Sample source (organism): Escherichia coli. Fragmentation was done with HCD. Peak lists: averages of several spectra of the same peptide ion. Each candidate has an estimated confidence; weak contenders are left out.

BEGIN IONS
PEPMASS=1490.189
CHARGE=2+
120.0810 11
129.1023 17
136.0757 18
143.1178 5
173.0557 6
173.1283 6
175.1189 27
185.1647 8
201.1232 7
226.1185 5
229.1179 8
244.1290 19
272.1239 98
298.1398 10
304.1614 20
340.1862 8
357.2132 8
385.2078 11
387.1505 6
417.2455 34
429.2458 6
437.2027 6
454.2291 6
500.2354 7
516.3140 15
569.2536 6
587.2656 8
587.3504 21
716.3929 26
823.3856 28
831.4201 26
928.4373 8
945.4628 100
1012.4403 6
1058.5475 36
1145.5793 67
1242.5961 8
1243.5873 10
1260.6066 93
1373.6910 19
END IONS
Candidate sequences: {"EAEAKELAGWM(+15.99)C(+57.02)DVLDSINDEAVIER": 0.85, "EAEAKELAGW(+15.99)MC(+57.02)DVLDSINDEAVIER": 0.05}
These differ only in where the modification sits.
PTMs: oxidation on M11 and carbamidomethylation on C12
Calculated mass: 2978.3638 Da
Intensity explained: 75%
From protein: Serine hydroxymethyltransferase (glyA, P0A825)
Species: Escherichia coli
Order not shown by the fragments: E1-V14
Annotated peaks for the first candidate: {"internal SI-CO": 173.1283, "y1": 175.1189, "internal SI": 201.1232, "internal LD": 229.1179, "internal AEA": 272.1239, "y2": 304.1614, "y3": 417.2455, "y4": 516.3140, "y5": 587.3504, "y6": 716.3929, "y7": 831.4201, "y8-NH3": 928.4373, "y8": 945.4628, "y9": 1058.5475, "y10": 1145.5793, "y11-H2O": 1242.5961, "y11-NH3": 1243.5873, "y11": 1260.6066, "y12": 1373.6910}